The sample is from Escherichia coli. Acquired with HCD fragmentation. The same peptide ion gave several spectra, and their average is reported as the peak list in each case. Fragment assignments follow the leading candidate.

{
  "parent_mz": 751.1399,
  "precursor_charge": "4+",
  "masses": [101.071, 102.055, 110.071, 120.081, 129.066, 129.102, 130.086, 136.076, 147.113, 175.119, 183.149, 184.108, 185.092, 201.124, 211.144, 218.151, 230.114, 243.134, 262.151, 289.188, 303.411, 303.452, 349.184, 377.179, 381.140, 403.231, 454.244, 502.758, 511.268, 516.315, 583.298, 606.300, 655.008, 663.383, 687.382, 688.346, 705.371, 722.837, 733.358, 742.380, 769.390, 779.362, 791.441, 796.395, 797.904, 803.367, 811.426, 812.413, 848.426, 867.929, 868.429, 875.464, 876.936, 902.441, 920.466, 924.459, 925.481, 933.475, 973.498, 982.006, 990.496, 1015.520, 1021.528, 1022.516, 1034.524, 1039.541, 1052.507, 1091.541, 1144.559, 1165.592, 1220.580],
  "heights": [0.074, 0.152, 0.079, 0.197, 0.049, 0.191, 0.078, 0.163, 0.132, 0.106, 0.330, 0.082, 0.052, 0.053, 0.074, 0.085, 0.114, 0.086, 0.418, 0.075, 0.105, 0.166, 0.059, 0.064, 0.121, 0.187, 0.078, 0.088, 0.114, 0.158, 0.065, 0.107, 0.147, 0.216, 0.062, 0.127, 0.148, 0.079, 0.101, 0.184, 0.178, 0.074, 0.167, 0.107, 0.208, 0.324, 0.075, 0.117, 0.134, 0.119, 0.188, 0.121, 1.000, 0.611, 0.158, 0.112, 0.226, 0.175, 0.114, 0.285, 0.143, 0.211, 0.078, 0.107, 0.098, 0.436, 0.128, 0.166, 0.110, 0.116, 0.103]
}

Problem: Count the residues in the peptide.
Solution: The peptide is 27 residues long.

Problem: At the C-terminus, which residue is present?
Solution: R, arginine.

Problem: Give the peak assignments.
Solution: y1 +R = 175.119 | y2 +S = 262.151 | y3 +D = 377.179 | y6 +YQK = 796.395 | y7 +Q = 924.459 | y8 +Q = 1052.507 | y9 +L = 1165.592 | y9++ = 583.298 | y12++ +PFQ = 769.390 | y13++ +G = 797.904 | y14++ +T = 848.426 | y15++ +G = 876.936 | y16++ +I = 933.475 | y17++ +P = 982.006 | y17+++ = 655.008 | b2 +AG = 129.066 | b3 +T = 230.114 | b8 = 812.413 | b10 +LN = 1039.541 | y6-NH3 = 779.362 | y15-H2O++ = 867.929 | y15-NH3++ = 868.429 | y17-NH3++ = 973.498 | y20-NH3++ = 1144.559 | b9-H2O++ = 454.244 | b10-H2O = 1021.528 | b10-NH3 = 1022.516 | b10-H2O++ = 511.268 | a2 = 101.071 | PI-CO internal = 183.149 | PI internal = 211.144 | PFQLQQ internal = 742.380 | imm E = 102.055 | imm F = 120.081 | imm Y = 136.076

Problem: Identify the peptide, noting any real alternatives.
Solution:
  AGTPEKLDLNPIGTGPFQLQQYQKDSR [0.99]